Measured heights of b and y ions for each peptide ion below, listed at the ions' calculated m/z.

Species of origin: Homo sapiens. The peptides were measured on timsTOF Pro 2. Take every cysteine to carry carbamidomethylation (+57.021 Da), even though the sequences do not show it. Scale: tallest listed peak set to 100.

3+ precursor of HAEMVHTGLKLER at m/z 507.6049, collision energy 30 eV
pic 568.2548 intensité 100.00 <b5>
pic 469.1864 intensité 86.82 <b4>
pic 715.4461 intensité 75.15 <y6>
pic 816.4938 intensité 74.56 <y7>
pic 417.2456 intensité 72.75 <y3>
pic 338.1459 intensité 49.10 <b3>
pic 953.5527 intensité 41.02 <y8>
pic 545.3406 intensité 37.13 <y4>
pic 273.1739 intensité 26.05 <y4++>
pic 408.7505 intensité 23.35 <y7++>
pic 592.3344 intensité 22.75 <y10++>
pic 658.4246 intensité 22.16 <y5>
pic 1183.6616 intensité 19.46 <y10>
pic 353.1605 intensité 17.97 <b6++>
pic 403.6843 intensité 17.97 <b7++>
pic 477.2800 intensité 17.07 <y8++>
pic 673.8479 intensité 16.47 <b12++>
pic 358.2267 intensité 15.56 <y6++>
pic 1052.6211 intensité 14.67 <y9>
pic 432.1951 intensité 14.07 <b8++>
pic 609.3266 intensité 14.07 <b11++>
pic 304.1616 intensité 13.48 <y2>
pic 209.1033 intensité 12.27 <b2>
pic 705.3137 intensité 11.08 <b6>
pic 656.8557 intensité 10.78 <y11++>
pic 692.3743 intensité 7.78 <y12++>
pic 526.8142 intensité 5.99 <y9++>
pic 552.7846 intensité 3.29 <b10++>

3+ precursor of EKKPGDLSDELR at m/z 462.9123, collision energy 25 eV
pic 619.3046 intensité 100.00 <y5>
pic 366.6980 intensité 84.42 <y6++>
pic 417.2456 intensité 52.44 <y3>
pic 483.2926 intensité 50.00 <b4>
pic 288.2030 intensité 45.90 <y2>
pic 532.2725 intensité 43.43 <y4>
pic 732.3887 intensité 26.22 <y6>
pic 1001.4898 intensité 22.13 <y9>
pic 565.2960 intensité 20.50 <y10++>

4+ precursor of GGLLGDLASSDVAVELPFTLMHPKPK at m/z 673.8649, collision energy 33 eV
pic 598.3364 intensité 100.00 <y10++>
pic 425.7520 intensité 62.06 <y7++>
pic 1156.5845 intensité 59.77 <b13>
pic 719.3998 intensité 58.64 <y12++>
pic 654.8785 intensité 55.18 <y11++>
pic 372.2605 intensité 49.41 <y3>
pic 697.3879 intensité 47.12 <b8>
pic 244.1656 intensité 36.79 <y2>
pic 1195.6656 intensité 33.33 <y10>
pic 1437.7922 intensité 29.88 <y12>
pic 513.2667 intensité 26.44 <b6>
pic 951.5444 intensité 26.44 <y8>
pic 341.2183 intensité 24.13 <b4>
pic 626.3508 intensité 22.99 <b7>
pic 737.4127 intensité 14.94 <y6>
pic 986.4789 intensité 12.65 <b11>
pic 1085.5474 intensité 12.65 <b12>
pic 1098.6128 intensité 12.65 <y9>
pic 1255.6528 intensité 11.49 <b14>
pic 1308.7496 intensité 11.49 <y11>

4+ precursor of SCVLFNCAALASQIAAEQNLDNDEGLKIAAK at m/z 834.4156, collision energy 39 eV
pic 900.4603 intensité 100.00 <y17++>
pic 607.2908 intensité 76.37 <b5>
pic 1021.0317 intensité 60.21 <y19++>
pic 1100.0662 intensité 59.13 <y21++>
pic 643.8512 intensité 58.06 <y12++>
pic 1286.6951 intensité 56.98 <y12>
pic 1307.6606 intensité 54.83 <y25++>
pic 402.2711 intensité 51.61 <y4>
pic 1136.5227 intensité 51.61 <b10>
pic 1058.5841 intensité 50.54 <y10>
pic 1064.5476 intensité 50.54 <y20++>
pic 881.3644 intensité 49.46 <b7>
pic 460.2224 intensité 48.39 <b4>
pic 700.8726 intensité 48.39 <y13++>
pic 1227.6454 intensité 48.39 <y24++>
pic 721.3338 intensité 46.24 <b6>
pic 1156.6083 intensité 43.02 <y22++>
pic 864.9418 intensité 39.79 <y16++>
pic 829.4232 intensité 36.55 <y15++>
pic 347.1384 intensité 30.10 <b3>
pic 944.5411 intensité 24.73 <y9>
pic 1192.1268 intensité 23.66 <y23++>
pic 700.4716 intensité 16.13 <y7>
pic 764.9019 intensité 15.05 <y14++>
pic 1023.4387 intensité 12.90 <b9>
pic 1207.5598 intensité 12.90 <b11>
pic 1657.8391 intensité 12.90 <y15>
pic 957.0024 intensité 11.83 <y18++>
pic 530.3661 intensité 10.75 <y5>
pic 952.4016 intensité 10.75 <b8>
pic 1173.6110 intensité 10.75 <y11>
pic 1422.6504 intensité 10.75 <b13>

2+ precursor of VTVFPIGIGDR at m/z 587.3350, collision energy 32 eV
pic 727.4097 intensité 100.00 <y7>
pic 517.2729 intensité 38.99 <y5>
pic 544.3130 intensité 29.25 <b5>
pic 630.3569 intensité 27.81 <y6>
pic 460.2514 intensité 25.63 <y4>
pic 347.1674 intensité 19.86 <y3>
pic 973.5466 intensité 13.72 <y9>
pic 874.4781 intensité 9.39 <y8>
pic 1074.5942 intensité 9.39 <y10>
pic 300.1918 intensité 3.97 <b3>

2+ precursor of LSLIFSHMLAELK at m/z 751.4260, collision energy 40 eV
pic 841.4600 intensité 100.00 <y7>
pic 201.1234 intensité 96.09 <b2>
pic 260.1969 intensité 84.33 <y2>
pic 1075.5604 intensité 80.37 <y9>
pic 314.2074 intensité 67.63 <b3>
pic 1188.6445 intensité 67.63 <y10>
pic 427.2915 intensité 62.74 <b4>
pic 573.3607 intensité 61.77 <y5>
pic 460.2766 intensité 58.84 <y4>
pic 929.4913 intensité 58.84 <b8>
pic 1113.6125 intensité 54.88 <b10>
pic 1042.5754 intensité 53.91 <b9>
pic 1301.7286 intensité 50.98 <y11>
pic 574.3599 intensité 50.00 <b5>
pic 389.2395 intensité 46.07 <y3>
pic 1242.6552 intensité 42.16 <b11>
pic 704.4011 intensité 32.35 <y6>
pic 1355.7391 intensité 20.59 <b12>
pic 928.4921 intensité 13.72 <y8>
pic 798.4509 intensité 11.77 <b7>